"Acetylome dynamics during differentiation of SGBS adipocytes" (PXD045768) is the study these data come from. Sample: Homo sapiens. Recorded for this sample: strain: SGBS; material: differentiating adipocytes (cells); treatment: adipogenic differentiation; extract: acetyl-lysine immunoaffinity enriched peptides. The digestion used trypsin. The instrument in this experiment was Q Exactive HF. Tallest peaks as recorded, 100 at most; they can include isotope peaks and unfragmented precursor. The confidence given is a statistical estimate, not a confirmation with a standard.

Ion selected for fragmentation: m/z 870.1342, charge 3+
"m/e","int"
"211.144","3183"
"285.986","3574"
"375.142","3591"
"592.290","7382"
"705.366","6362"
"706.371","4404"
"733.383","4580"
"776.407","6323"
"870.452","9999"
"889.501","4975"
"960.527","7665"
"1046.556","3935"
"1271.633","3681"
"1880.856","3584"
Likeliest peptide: GETLLIHSGSGGVGQAAIAIALSLGC(+57.02)R - 0.60
Measured neutral mass: 2607.381 Da
Peak labels: 592.290 = y5 | 705.366 = y6 | 776.407 = y7 | 889.501 = y8 | 960.527 = y9 | 375.142 = y3-NH3 | 706.371 = y6 13C